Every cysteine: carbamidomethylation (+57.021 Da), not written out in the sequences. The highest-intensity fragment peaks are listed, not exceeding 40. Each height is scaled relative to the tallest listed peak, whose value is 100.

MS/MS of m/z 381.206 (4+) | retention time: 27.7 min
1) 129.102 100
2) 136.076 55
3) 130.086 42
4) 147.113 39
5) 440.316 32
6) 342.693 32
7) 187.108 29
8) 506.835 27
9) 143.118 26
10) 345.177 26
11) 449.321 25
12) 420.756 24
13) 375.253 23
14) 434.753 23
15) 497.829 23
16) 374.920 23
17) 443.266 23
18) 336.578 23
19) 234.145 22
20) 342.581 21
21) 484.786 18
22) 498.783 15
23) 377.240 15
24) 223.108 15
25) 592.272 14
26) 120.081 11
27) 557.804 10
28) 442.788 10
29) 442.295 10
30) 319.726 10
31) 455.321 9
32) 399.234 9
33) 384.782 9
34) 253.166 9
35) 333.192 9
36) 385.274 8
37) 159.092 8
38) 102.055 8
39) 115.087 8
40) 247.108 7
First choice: LREERLAQYESK
P(correct): 99%
Mods: none
Elemental formula: C65H108N20O22
Calculated mass: 1520.7947 Da
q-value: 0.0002
Assignments: 129.102 = y1-H2O, 136.076 = imm. Y, 130.086 = y1-NH3, 147.113 = y1, 342.693 = b5 2+, 345.177 = y3-H2O, 434.753 = b7 2+, 234.145 = y2, 498.783 = b8 2+, 399.234 = b3, 253.166 = b2-NH3, 102.055 = imm. E

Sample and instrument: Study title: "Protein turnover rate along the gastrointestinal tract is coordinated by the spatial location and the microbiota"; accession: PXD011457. Organism(s): Mus musculus. Sample conditions: fraction: SAX fraction pH 11. The digest was prepared with trypsin. The fragments were produced by HCD.